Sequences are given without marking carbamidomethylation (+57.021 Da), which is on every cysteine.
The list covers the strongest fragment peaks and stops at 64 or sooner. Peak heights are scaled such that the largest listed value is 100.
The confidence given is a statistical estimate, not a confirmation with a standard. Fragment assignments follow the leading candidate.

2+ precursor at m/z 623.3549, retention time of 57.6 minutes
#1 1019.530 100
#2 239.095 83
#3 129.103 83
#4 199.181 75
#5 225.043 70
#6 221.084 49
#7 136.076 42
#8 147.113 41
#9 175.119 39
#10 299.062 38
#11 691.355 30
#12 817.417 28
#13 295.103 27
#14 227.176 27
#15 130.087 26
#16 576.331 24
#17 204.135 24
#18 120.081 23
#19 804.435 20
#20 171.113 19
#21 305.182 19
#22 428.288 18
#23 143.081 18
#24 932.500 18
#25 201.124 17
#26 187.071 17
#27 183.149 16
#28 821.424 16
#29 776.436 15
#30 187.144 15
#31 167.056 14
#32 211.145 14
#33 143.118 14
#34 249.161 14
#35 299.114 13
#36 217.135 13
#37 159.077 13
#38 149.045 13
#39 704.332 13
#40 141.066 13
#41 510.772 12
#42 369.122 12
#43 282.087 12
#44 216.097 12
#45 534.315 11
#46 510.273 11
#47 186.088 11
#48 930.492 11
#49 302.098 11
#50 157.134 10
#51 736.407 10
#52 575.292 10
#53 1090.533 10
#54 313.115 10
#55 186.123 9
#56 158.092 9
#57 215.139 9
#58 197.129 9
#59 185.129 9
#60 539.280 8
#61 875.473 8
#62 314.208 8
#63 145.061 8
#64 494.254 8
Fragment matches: 158.092 y1-17, 175.119 y1, 199.181 a2, 216.097 int(SGA), 227.176 b2, 314.208 b3, 510.273 y9(2+), 510.772 y9(2+)+i, 576.331 y4, 691.355 y5, 804.435 y6, 875.473 y7, 932.500 y8, 1019.530 y9
Peptide matches:
  LLSGALDCLKR (confidence 99%)
Mods: only the fixed ones
Elemental formula: C53H96N16O16S
Matched intensity: 28%
Bond coverage: 7 of 10
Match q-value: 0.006
Measured neutral mass: 1244.695 Da
Order taken from the database: C8-K10

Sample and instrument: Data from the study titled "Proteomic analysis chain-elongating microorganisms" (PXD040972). Experimental condition: organism: Clostridium kluyveri-dominated enrichment culture; material: cell pellet; medium: mineral medium. Enzyme: trypsin. The fragmentation method was HCD, and the measurements were made on Q Exactive.